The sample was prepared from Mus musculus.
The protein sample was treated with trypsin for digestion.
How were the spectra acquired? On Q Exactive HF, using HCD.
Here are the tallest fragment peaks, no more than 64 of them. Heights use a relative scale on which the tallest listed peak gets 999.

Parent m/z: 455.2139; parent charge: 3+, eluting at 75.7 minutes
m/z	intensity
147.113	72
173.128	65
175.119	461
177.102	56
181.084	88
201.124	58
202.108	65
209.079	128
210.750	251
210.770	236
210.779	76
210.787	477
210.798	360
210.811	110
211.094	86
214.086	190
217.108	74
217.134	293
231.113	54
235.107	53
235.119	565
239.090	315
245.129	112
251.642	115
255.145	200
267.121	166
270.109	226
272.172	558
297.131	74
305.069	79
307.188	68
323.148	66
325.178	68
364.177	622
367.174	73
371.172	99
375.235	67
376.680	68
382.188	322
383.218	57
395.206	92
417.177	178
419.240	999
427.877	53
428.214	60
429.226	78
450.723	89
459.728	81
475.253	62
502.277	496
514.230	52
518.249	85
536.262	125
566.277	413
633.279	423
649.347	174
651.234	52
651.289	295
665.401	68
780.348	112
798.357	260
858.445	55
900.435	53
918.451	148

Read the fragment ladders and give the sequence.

Neutral mass 1362.620 Da (precursor m/z 455.2139, 3+).

y ions in order from the C-terminus, measured from water plus a proton (19.018):
y1 175.119: +156.101 = R
y2 272.172: +97.053 = P
y3 419.240: +147.068 = F
y4 566.277: +147.037 = M(+15.99)
Spacing between the final y ion and MH+: 797.35 = an open gap

Take a proton (1.007) as the start and read the b series from the N-terminus:
b2 235.119: +234.112 = tentatively A + Y, or F + S, or H + P, order unknown
b3 382.188: +147.069 = F
b5 536.262: +154.074 = tentatively G + P, order unknown
b6 651.289: +115.027 = D
b7 798.357: +147.068 = F

Putting the steps together: [234.112]F[154.074]DFM[Oxidation]FPR. This is not a full sequence.

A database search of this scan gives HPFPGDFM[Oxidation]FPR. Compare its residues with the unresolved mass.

234.112 Da is HP, whose residues add up to 234.112.
154.074 Da is PG, whose residues add up to 154.074.
The peptide's calculated mass is 1362.618 Da.

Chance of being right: 0.99
Peak identities:
ion	m/z
y1+	175.119
y2+	272.172
y3+	419.240
y4+	566.277
b2+	235.119
b3+	382.188
b5+	536.262
b6+	651.289
b7+	798.357
y2-NH3+	255.145
y4-CH4SO+	502.277
y5-CH4SO+	649.347
y8-CH4SO+	918.451
b2-H2O+	217.108
b3-H2O+	364.177
b5-H2O+	518.249
b6-H2O+	633.279
b7-H2O+	780.348
int. PF-CO	217.134
int. PF	245.129
int. PGD	270.109
int. FPGD	417.177
int. PFPGD	514.230